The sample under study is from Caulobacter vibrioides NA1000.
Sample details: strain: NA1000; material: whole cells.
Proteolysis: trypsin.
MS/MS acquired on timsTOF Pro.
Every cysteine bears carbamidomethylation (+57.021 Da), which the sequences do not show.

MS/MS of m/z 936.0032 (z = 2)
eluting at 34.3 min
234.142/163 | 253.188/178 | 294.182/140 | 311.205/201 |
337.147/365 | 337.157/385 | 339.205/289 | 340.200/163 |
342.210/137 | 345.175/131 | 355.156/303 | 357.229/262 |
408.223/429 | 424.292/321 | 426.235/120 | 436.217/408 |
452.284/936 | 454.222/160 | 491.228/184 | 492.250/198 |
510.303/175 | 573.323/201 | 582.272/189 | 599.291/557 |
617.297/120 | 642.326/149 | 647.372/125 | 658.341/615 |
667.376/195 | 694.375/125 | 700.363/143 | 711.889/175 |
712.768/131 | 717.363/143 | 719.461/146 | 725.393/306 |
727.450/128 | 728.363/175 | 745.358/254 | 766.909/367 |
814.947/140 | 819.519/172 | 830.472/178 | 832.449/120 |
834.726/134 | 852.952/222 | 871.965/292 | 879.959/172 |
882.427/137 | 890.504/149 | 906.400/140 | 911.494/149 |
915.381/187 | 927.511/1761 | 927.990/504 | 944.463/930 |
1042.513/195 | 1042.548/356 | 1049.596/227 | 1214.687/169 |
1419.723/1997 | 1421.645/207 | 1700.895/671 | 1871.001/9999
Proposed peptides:
- LGPALPGLGNVHSHAFQR [strong]
Source protein: N-formimino-L-glutamate deiminase (CCNA_01012, A0A0H3C6Y1)
Species: Caulobacter vibrioides
Peaks accounted for:
234.142/163 = n/a | 253.188/178 = n/a | 294.182/140 = n/a | 311.205/201 = a4 |
337.147/365 = n/a | 337.157/385 = n/a | 339.205/289 = b4 | 340.200/163 = n/a |
342.210/137 = n/a | 345.175/131 = n/a | 355.156/303 = n/a | 357.229/262 = n/a |
408.223/429 = n/a | 424.292/321 = a5 | 426.235/120 = n/a | 436.217/408 = n/a |
452.284/936 = b5 | 454.222/160 = n/a | 491.228/184 = n/a | 492.250/198 = n/a |
510.303/175 = n/a | 573.323/201 = n/a | 582.272/189 = n/a | 599.291/557 = n/a |
617.297/120 = n/a | 642.326/149 = n/a | 647.372/125 = n/a | 658.341/615 = y5 |
667.376/195 = n/a | 694.375/125 = n/a | 700.363/143 = n/a | 711.889/175 = n/a |
712.768/131 = n/a | 717.363/143 = n/a | 719.461/146 = n/a | 725.393/306 = n/a |
727.450/128 = n/a | 728.363/175 = n/a | 745.358/254 = n/a | 766.909/367 = y14^2 |
814.947/140 = n/a | 819.519/172 = n/a | 830.472/178 = n/a | 832.449/120 = n/a |
834.726/134 = n/a | 852.952/222 = n/a | 871.965/292 = n/a | 879.959/172 = n/a |
882.427/137 = y7 | 890.504/149 = b10 | 906.400/140 = n/a | 911.494/149 = n/a |
915.381/187 = n/a | 927.511/1761 = n/a | 927.990/504 = n/a | 944.463/930 = n/a |
1042.513/195 = n/a | 1042.548/356 = n/a | 1049.596/227 = n/a | 1214.687/169 = n/a |
1419.723/1997 = y13 | 1421.645/207 = n/a | 1700.895/671 = y16 | 1871.001/9999 = prec